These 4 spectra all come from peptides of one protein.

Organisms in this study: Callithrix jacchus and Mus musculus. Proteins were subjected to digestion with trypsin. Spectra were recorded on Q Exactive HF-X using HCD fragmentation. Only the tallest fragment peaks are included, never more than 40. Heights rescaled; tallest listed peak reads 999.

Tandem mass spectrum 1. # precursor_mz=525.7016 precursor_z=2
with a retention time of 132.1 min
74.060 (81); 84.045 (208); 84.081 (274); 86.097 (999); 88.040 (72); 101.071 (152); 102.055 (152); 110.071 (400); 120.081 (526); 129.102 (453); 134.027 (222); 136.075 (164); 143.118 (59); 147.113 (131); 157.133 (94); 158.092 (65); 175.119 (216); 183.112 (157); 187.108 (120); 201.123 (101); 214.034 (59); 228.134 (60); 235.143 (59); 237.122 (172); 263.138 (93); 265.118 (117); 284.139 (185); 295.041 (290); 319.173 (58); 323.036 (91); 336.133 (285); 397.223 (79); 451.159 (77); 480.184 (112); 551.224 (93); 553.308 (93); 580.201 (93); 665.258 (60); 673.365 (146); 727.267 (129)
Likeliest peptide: [Gln->pyro-Glu]-QC[Carboxymethyl]LNAC[Carboxymethyl]SGR
Conf.: secure
Fragment assignments: 175.12 -> y1, 319.17 -> y3, 480.18 -> y4, 551.22 -> y5, 665.26 -> y6, 158.09 -> y1-NH3, 84.05 -> a1, 86.10 -> immonium L/I, 101.07 -> immonium Q

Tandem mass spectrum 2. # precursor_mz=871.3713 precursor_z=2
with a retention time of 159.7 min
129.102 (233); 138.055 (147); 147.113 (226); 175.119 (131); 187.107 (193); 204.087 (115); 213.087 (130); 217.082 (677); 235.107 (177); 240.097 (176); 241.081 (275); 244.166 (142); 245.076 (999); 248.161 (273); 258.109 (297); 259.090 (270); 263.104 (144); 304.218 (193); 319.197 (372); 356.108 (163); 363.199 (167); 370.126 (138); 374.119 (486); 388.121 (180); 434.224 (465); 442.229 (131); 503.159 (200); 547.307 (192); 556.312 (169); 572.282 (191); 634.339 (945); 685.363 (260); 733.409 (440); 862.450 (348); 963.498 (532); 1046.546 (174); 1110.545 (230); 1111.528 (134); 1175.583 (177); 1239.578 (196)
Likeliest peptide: DEEEEM[Oxidation]TEVSLDATK
Conf.: secure
Fragment assignments: 147.11 -> y1, 248.16 -> y2, 319.20 -> y3, 434.22 -> y4, 547.31 -> y5, 634.34 -> y6, 733.41 -> y7, 862.45 -> y8, 963.50 -> y9, 1239.58 -> y11, 245.08 -> b2, 374.12 -> b3, 503.16 -> b4, 129.10 -> y1-H2O, 1175.58 -> y11-CH4SO, 356.11 -> b3-H2O, 217.08 -> a2, 187.11 -> internal-VS

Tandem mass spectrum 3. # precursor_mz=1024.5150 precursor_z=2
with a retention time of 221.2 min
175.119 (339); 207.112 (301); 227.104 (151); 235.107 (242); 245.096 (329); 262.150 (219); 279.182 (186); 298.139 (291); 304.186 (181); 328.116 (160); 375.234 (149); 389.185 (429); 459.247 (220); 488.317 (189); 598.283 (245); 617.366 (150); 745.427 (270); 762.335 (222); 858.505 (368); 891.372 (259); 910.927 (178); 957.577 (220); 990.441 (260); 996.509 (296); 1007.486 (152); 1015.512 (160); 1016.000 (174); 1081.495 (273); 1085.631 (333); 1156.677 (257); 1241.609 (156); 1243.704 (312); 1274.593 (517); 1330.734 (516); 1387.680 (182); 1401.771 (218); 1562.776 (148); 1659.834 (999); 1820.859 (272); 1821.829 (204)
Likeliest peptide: KVC[Carboxymethyl]PC[Carboxymethyl]ASSAQVLQELLSR
Conf.: secure
Fragment assignments: 175.12 -> y1, 262.15 -> y2, 375.23 -> y3, 488.32 -> y4, 617.37 -> y5, 745.43 -> y6, 858.51 -> y7, 957.58 -> y8, 1085.63 -> y9, 1156.68 -> y10, 1243.70 -> y11, 1330.73 -> y12, 1401.77 -> y13, 1562.78 -> y14, 1659.83 -> y15, 1820.86 -> y16, 910.93 -> y16²⁺, 389.19 -> b3, 1015.51 -> prec-H2O²⁺, 1016.00 -> prec-NH3²⁺

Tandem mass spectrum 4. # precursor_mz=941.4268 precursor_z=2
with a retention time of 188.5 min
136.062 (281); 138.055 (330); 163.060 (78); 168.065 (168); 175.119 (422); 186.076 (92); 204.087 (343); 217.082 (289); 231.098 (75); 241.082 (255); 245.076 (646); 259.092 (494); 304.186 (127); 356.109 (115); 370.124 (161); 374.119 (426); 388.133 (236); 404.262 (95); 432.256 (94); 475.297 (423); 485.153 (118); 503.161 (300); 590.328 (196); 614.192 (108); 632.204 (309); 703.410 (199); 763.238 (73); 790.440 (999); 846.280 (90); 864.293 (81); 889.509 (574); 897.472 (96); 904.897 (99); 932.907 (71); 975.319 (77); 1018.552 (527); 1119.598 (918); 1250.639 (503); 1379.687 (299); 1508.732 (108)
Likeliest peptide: DEEEEMTEVSLDATKR
Conf.: secure
Fragment assignments: 175.12 -> y1, 404.26 -> y3, 475.30 -> y4, 590.33 -> y5, 703.41 -> y6, 790.44 -> y7, 889.51 -> y8, 1018.55 -> y9, 1119.60 -> y10, 1250.64 -> y11, 1379.69 -> y12, 1508.73 -> y13, 245.08 -> b2, 374.12 -> b3, 503.16 -> b4, 632.20 -> b5, 763.24 -> b6, 864.29 -> b7, 356.11 -> b3-H2O, 485.15 -> b4-H2O, 614.19 -> b5-H2O, 846.28 -> b7-H2O, 975.32 -> b8-H2O, 217.08 -> a2, 932.91 -> prec-NH3²⁺, 231.10 -> internal-TE, 241.08 -> internal-EE-H2O, 259.09 -> internal-EE, 370.12 -> internal-EEE-H2O, 388.13 -> internal-EEE

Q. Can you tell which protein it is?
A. Tenascin-R (TNR, F7C5R7, Callithrix jacchus).

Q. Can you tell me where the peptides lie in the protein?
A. KVCPCASSAQVLQELLSR (123-140), QCLNACSGR (296-304), DEEEEMTEVSLDATK (812-826), DEEEEMTEVSLDATKR (812-827).

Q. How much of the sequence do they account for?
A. 43 of 1358 residues (3%).